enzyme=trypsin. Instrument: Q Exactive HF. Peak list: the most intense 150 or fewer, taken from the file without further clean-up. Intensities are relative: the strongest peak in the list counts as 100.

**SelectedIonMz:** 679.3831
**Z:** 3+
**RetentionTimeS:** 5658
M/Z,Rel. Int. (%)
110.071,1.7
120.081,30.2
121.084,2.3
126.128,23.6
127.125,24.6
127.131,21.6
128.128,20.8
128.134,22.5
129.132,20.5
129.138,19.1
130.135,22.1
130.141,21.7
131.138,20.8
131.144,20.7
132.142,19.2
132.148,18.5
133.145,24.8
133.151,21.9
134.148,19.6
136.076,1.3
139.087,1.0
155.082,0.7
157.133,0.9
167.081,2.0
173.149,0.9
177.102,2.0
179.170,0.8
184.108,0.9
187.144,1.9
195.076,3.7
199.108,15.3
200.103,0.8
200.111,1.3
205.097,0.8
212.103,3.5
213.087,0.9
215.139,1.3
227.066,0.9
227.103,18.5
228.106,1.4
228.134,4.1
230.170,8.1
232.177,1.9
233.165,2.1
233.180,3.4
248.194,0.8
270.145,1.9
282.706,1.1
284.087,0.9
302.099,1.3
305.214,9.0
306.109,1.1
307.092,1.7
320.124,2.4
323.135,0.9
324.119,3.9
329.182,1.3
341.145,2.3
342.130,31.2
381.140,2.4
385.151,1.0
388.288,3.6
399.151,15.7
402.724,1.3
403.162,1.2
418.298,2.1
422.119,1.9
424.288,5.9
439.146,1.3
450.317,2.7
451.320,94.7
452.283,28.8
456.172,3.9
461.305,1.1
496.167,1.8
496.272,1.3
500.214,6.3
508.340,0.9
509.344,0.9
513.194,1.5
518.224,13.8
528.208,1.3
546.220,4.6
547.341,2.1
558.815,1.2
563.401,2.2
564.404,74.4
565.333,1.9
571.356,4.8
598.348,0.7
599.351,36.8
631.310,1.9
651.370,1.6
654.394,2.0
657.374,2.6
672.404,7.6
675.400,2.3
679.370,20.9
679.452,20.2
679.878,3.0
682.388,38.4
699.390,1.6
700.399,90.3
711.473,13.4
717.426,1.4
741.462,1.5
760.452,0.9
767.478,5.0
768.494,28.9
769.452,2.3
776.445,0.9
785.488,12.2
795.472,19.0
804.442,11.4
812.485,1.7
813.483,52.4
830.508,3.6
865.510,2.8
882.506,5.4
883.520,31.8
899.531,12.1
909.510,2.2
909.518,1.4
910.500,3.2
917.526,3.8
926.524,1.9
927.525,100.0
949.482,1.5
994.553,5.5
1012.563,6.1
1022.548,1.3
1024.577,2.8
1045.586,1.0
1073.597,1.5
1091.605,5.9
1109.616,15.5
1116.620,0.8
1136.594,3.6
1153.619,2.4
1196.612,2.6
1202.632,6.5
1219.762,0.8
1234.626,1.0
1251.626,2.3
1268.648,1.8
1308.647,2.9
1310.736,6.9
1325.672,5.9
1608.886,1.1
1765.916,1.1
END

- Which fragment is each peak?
  451.320 is y1 +K[TMTpro], 564.404 is y2 +I, 282.706 is y2++, 711.473 is y3 +F, 768.494 is y4 +G, 883.520 is y5 +D, 1012.563 is y6 +E, 1109.616 is y7 +P, 452.283 is b1 +[TMTpro]-F, 599.351 is b2 +F, 700.399 is b3 +T, 813.483 is b4 +I, 927.525 is b5 +N, 1024.577 is b6 +P, 1153.619 is b7 +E, 1268.648 is b8 +D, 1325.672 is b9 +G, 865.510 is y5-H2O, 994.553 is y6-H2O, 1091.605 is y7-H2O, 682.388 is b3-H2O, 795.472 is b4-H2O, 909.518 is b5-H2O, 910.500 is b5-NH3, 1136.594 is b7-NH3, 1251.626 is b8-NH3, 1308.647 is b9-NH3, 424.288 is a1, 571.356 is a2, 672.404 is a3, 785.488 is a4, 899.531 is a5, 177.102 is GF-CO internal, 184.108 is NP-CO internal, 187.144 is TI-CO internal, 199.108 is PE-CO internal, 205.097 is GF internal, 212.103 is NP internal, 215.139 is TI internal, 227.103 is PE internal, 228.134 is IN internal, 284.087 is EDG-H2O internal, 302.099 is EDG internal, 320.124 is DGF internal, 323.135 is NPE-H2O internal, 324.119 is PED-H2O internal, 329.182 is TIN internal, 341.145 is NPE internal, 342.130 is PED internal, 399.151 is PEDG internal, 456.172 is NPED internal, 546.220 is PEDGF internal, 120.081 is immonium F, 305.214 is intact tag, 126.128 is reporter ion, 127.125 is reporter ion, 127.131 is reporter ion, 128.128 is reporter ion, 128.134 is reporter ion, 129.132 is reporter ion, 129.138 is reporter ion, 130.135 is reporter ion, 130.141 is reporter ion, 131.138 is reporter ion, 131.144 is reporter ion, 132.142 is reporter ion, 132.148 is reporter ion, 133.145 is reporter ion, 133.151 is reporter ion, 134.148 is reporter ion, 121.084 is immonium F iso1, 200.111 is PE-CO internal iso1, 228.106 is PE internal iso1

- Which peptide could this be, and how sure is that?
  [TMTpro]-FFTINPEDGFIK[TMTpro] (0.99)